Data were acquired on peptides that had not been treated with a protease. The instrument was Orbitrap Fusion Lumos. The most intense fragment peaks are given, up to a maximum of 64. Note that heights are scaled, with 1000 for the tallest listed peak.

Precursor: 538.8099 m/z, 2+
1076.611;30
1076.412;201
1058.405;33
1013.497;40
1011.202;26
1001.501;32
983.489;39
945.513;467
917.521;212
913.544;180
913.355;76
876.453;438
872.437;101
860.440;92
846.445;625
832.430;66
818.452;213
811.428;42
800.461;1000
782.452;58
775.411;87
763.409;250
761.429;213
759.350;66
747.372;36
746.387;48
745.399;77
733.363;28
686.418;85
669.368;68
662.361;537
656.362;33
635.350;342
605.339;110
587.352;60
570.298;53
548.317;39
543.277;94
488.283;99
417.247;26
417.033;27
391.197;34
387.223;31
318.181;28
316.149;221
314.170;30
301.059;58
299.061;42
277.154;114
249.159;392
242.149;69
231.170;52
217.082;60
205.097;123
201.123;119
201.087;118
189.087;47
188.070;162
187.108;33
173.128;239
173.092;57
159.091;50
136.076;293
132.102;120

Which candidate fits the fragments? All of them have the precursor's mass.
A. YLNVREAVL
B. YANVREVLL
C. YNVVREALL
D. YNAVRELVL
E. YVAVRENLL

Option A.

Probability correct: 0.99
Peak identities: 132.102 -> y(1), 136.076 -> imm(Y), 173.092 -> EA-CO internal, 201.087 -> EA internal, 231.170 -> y(2), 249.159 -> a(2), 277.154 -> b(2), 391.197 -> b(3), 587.352 -> y(5), 686.418 -> y(6), 775.411 -> b(6), 782.452 -> y(7)-H2O, 800.461 -> y(7), 818.452 -> a(7), 846.445 -> b(7), 913.544 -> y(8), 917.521 -> a(8), 945.513 -> b(8), 1076.611 -> precursor
Probably co-isolated: SLDVGGPLRY, charge 2, m/z 538.79; its peaks: 201.123 -> b(2), 316.149 -> b(3), 548.317 -> y(4), 605.339 -> y(5), 662.361 -> y(6), 761.429 -> y(7), 876.453 -> y(8)